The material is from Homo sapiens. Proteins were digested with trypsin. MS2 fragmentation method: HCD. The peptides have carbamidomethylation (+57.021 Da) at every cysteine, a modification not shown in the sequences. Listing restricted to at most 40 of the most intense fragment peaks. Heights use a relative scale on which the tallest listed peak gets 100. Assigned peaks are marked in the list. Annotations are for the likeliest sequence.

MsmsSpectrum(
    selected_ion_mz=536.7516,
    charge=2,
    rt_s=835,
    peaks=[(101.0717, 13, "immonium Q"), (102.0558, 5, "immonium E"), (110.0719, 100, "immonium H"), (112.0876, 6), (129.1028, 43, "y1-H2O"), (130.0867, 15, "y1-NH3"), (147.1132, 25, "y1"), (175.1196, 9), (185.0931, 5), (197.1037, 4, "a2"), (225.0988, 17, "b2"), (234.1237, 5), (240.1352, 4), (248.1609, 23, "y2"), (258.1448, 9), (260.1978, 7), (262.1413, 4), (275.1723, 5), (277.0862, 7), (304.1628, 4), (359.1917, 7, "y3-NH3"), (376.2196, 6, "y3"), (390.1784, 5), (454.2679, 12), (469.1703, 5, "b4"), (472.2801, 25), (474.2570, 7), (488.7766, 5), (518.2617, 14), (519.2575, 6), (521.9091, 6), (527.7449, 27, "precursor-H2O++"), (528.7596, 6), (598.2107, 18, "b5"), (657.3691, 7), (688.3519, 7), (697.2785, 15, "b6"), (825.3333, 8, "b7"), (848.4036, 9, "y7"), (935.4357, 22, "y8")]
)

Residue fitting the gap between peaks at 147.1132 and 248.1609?
The interval measures 101.0477 and matches threonine (T), residue mass 101.0477.

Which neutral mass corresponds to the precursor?
1071.489 Da [(m/z − 1.00728) × 2].

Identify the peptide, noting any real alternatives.
HSDEEVQTK
Estimated confidence: 99%

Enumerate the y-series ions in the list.
y1, y2, y3, y7 and y8.

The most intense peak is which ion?
m/z: 110.0719 | Ion: immonium H | Description: the immonium ion of histidine